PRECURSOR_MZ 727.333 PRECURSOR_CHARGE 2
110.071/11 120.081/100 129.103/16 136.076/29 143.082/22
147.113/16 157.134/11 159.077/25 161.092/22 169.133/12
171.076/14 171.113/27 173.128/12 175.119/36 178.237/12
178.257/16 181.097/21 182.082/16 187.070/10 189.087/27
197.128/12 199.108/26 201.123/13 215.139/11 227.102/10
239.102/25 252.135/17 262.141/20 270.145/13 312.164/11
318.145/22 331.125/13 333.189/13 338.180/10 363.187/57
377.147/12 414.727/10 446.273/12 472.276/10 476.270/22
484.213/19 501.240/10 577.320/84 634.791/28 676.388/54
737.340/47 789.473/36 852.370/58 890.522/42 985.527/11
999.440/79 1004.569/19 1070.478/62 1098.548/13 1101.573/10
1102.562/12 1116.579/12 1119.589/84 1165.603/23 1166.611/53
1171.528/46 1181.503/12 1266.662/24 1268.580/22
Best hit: GGAPTAFDC(cam)MLASR
Assignment confidence: very high, 99%
PTMs: carbamidomethylation on C9
Formula: C60H96N18O20S2
Theoretical neutral mass: 1452.6490 Da
Explained intensity: 37%
Bonds covered: 10 of 13
Neutral mass: 1452.651 Da
Stretches of unproven order: G1-A3, A12-S13
Peak assignments: 175.119 (y1), 333.189 (y3), 446.273 (y4), 577.320 (y5), 737.340 (y6), 852.370 (y7), 999.440 (y8), 1070.478 (y9), 1171.528 (y10), 1268.580 (y11), 634.791 (y11(2+)), 252.135 (int APT-H2O), 270.145 (int APT), 120.081 (F immonium)

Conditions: The biological material was derived from Moorella thermoacetica ATCC 39073. Experimental condition: strain: ATCC 39073. Protease: trypsin. Acquisition details: instrument Orbitrap Fusion Lumos, fragmentation HCD.